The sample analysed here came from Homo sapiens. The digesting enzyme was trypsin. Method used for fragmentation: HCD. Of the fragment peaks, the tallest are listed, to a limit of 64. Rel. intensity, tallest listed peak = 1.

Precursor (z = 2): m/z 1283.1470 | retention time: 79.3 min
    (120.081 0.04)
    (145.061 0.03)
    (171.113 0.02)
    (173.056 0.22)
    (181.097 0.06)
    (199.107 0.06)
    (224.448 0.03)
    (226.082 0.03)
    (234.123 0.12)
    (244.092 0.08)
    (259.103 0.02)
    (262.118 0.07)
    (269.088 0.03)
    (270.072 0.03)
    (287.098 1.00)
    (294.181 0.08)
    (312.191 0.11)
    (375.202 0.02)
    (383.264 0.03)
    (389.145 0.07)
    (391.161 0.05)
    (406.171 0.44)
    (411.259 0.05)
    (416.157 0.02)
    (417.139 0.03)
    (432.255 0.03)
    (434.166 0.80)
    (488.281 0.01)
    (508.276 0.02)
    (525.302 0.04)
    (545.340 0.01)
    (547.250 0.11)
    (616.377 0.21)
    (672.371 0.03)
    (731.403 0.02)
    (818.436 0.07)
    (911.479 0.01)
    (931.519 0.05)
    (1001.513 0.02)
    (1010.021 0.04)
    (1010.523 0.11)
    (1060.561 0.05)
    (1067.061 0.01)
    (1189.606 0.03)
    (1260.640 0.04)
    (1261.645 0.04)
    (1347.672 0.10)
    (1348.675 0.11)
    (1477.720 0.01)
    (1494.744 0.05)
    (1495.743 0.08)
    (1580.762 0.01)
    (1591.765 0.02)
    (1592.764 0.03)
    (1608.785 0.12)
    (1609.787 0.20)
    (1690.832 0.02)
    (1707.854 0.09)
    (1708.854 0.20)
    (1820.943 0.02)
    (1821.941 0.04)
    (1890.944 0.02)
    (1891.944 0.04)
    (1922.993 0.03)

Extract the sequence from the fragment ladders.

The precursor m/z of 1283.1470 at charge 2+ translates to a neutral mass of 2564.279 Da.

y ions: C-terminus first, starting mass water plus a proton (19.018):
y(n) 432.255: +413.237 = an open gap
y(n) 545.340: +113.085 = L/I
y(n) 616.377: +71.037 = A
y(n) 731.403: +115.026 = D
y(n) 818.436: +87.033 = S
y(n) 931.519: +113.083 = L/I
y(n) 1060.561: +129.042 = E
y(n) 1189.606: +129.045 = E
y(n) 1260.640: +71.034 = A
y(n) 1347.672: +87.032 = S
y(n) 1494.744: +147.072 = F
y(n) 1608.785: +114.041 = N
y(n) 1707.854: +99.069 = V
y(n) 1820.943: +113.089 = L/I
Subtracting the last y ion from MH+: 744.34 = an open gap

The b ladder begins at 1.007 (a proton) and is read from the N-terminus:
b(n) 173.056: +172.049 = perhaps D + G (order unknown)
b(n) 287.098: +114.042 = N
b(n) 434.166: +147.068 = F
b(n) 547.250: +113.084 = L/I

Across the two ladders, b 547.250 to the complement of y 1820.943: 198.10 = perhaps P + T (order unknown)

These singly charged ions give only part of the sequence: [gap 172.049]NFL[gap 198.10]LVNFSAEELSDAL[gap 413.237]. Mass does not tell L from I, so L stands for either.

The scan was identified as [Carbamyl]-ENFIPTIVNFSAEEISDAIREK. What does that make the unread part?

172.049: [Carbamyl]-E, 172.048 by calculation
198.10: PT, 198.100 by calculation
413.237: REK, 413.239 by calculation
The peptide's calculated mass is 2564.276 Da.

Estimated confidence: 99%
Ions assigned: 432.255 [y3+], 545.340 [y4+], 616.377 [y5+], 731.403 [y6+], 818.436 [y7+], 931.519 [y8+], 1060.561 [y9+], 1189.606 [y10+], 1260.640 [y11+], 1347.672 [y12+], 1494.744 [y13+], 1608.785 [y14+], 1707.854 [y15+], 1820.943 [y16+], 1010.021 [y18++], 173.056 [b1+], 287.098 [b2+], 434.166 [b3+], 547.250 [b4+], 1477.720 [y13-NH3+], 1591.765 [y14-NH3+], 1690.832 [y15-NH3+], 1001.513 [y18-NH3++], 269.088 [b2-H2O+], 270.072 [b2-NH3+], 416.157 [b3-H2O+], 417.139 [b3-NH3+], 145.061 [a1+], 259.103 [a2+], 406.171 [a3+], 171.113 [int PT-CO], 181.097 [int PT-H2O], 199.107 [int PT], 234.123 [int NF-CO], 262.118 [int NF], 294.181 [int IPT-H2O], 312.191 [int IPT], 375.202 [int NFI], 411.259 [int PTIV], 525.302 [int PTIVN], 672.371 [int PTIVNF], 120.081 [imm(F)], 1261.645 [y11+ isotope], 1348.675 [y12+ isotope], 1495.743 [y13+ isotope], 1592.764 [y14-NH3+ isotope], 1609.787 [y14+ isotope], 1821.941 [y16+ isotope]